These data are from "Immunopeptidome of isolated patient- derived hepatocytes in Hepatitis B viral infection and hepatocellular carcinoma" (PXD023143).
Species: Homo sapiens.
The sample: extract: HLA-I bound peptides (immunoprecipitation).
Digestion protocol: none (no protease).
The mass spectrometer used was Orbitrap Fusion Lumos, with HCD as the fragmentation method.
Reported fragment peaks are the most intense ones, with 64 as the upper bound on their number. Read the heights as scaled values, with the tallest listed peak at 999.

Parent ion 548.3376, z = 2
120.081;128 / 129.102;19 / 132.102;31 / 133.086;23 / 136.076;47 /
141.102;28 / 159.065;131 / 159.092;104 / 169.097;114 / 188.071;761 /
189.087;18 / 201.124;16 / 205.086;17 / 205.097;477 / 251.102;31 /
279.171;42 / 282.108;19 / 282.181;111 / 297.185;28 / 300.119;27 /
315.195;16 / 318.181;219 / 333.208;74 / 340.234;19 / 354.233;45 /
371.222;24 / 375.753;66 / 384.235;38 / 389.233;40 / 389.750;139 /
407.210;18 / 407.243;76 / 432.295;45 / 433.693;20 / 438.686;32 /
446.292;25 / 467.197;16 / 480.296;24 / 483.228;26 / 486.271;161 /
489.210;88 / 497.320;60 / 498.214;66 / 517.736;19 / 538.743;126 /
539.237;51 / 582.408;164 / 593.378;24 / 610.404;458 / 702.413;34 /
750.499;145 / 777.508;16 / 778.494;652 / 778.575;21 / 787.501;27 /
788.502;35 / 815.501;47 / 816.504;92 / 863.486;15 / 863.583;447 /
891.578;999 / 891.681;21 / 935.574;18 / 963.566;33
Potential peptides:
  VQRLIPALW (very strong, 99%)
Modified residues: none
Elemental formula: C53H86N14O11
Calculated mass: 1094.6600 Da
Precursor error: +0.5 ppm
Share of listed intensity explained: 64%
Cleavages seen: 6 of 8
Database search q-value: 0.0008
Protein: Pyroglutamyl-peptidase 1 (PGPEP1, Q9NXJ5)
Residues: 54-62
Species: Homo sapiens
Neutral mass: 1094.661 Da
Peak annotations: 891.578: b8 | 778.494: b7 | 205.097: y1 | 610.404: b5 | 863.583: a8 | 318.181: y2 | 582.408: a5 | 486.271: y4 | 750.499: a7 | 389.750: b7^2 | 169.097: int PA | 282.181: int IPA | 159.092: imm. W | 497.320: b4 | 354.233: b6^2 | 384.235: b3 | 141.102: int PA-28 | 446.292: b8^2 | 593.378: b5-17 | 480.296: b4-17